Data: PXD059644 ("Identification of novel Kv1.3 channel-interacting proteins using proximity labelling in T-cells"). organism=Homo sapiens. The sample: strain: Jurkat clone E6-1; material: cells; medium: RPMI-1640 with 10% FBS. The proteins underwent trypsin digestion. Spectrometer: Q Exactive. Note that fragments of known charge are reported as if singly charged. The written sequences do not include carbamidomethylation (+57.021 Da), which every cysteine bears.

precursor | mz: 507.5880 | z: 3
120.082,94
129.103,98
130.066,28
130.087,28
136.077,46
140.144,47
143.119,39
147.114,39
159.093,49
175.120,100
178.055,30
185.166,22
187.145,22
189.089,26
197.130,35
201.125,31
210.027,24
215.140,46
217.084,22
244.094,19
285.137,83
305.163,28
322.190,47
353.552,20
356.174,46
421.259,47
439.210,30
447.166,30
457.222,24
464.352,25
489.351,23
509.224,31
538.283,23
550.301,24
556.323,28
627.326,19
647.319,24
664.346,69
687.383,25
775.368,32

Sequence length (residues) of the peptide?
The peptide is 13 residues long.

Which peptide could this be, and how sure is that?
FHATVATENEVFR [0.99]

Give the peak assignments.
120.082  immonium F
175.120  y1
201.125  internal-TV
244.094  internal-EN
285.137  b2
305.163  y2-NH3
322.190  y2
356.174  b3
421.259  y3
439.210  b4-H2O
457.222  b4
538.283  b5-H2O
550.301  y4
627.326  b6
647.319  y5-NH3
664.346  y5

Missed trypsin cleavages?
It has none.